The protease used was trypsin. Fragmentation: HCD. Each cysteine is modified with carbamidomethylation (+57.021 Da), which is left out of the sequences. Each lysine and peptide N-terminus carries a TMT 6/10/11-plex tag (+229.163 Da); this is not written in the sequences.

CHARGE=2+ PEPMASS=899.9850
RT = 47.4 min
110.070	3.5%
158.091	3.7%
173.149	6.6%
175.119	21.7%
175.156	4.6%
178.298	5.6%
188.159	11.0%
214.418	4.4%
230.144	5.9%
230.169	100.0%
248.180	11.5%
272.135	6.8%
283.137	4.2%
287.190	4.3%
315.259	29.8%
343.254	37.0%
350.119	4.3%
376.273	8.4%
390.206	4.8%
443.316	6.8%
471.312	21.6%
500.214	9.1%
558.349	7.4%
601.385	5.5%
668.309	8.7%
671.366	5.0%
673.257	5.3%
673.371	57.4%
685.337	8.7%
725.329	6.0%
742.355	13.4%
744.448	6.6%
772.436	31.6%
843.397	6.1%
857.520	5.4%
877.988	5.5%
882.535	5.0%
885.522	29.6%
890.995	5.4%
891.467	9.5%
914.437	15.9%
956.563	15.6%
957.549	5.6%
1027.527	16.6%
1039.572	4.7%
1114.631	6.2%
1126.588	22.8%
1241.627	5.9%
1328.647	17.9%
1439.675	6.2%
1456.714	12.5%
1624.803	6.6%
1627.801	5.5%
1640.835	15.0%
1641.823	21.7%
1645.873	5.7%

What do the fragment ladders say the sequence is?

With a charge of 2+, the precursor at m/z 899.9850 amounts to 1797.955 Da as a neutral molecule.

y series (read from the C-terminus; start 19.018, water plus a proton):
y1 175.119: +156.101 = R
y? 685.337: +510.218 = an unassigned stretch
y? 742.355: +57.018 = G
y? 843.397: +101.042 = T
y? 914.437: +71.040 = A
y? 1027.527: +113.090 = L/I
y? 1126.588: +99.061 = V
y? 1241.627: +115.039 = D
y? 1328.647: +87.020 = S
y? 1456.714: +128.067 = Q
Subtracting the last y ion from MH+: 342.25 = L/I with the terminal +229.16

Start at 1.007 (a proton) and follow the b series from the N-terminus:
b1 343.254: +342.247 = L/I with the terminal +229.16
b2 471.312: +128.058 = Q
b3 558.349: +87.037 = S
b4 673.371: +115.022 = D
b5 772.436: +99.065 = V
b6 885.522: +113.086 = L/I
b7 956.563: +71.041 = A
b9 1114.631: +158.068 = a gap, perhaps A + S, or G + T

Result: LQSDVLATG[510.218]R, incomplete where a mass is shown. Read L as L or I.

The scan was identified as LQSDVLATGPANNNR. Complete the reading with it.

Gap 510.218 -> PANNN (510.219)
The whole peptide comes to 1797.954 Da, against 1797.955 measured.

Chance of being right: 99%
Fragment ions: {"y1-NH3": 158.091, "y1": 175.119, "whole tag": 230.169, "y2-NH3": 272.135, "a1": 315.259, "b1": 343.254, "a2": 443.316, "b2": 471.312, "y4-NH3": 500.214, "b3": 558.349, "y6-NH3": 668.309, "b4": 673.371, "y6": 685.337, "y7-NH3": 725.329, "y7": 742.355, "a5": 744.448, "b5": 772.436, "y8": 843.397, "b6": 885.522, "prec-NH3++": 891.467, "y9": 914.437, "b7": 956.563, "y10": 1027.527, "b9": 1114.631, "y11": 1126.588, "y12": 1241.627, "y13": 1328.647, "y14-NH3": 1439.675, "y14": 1456.714}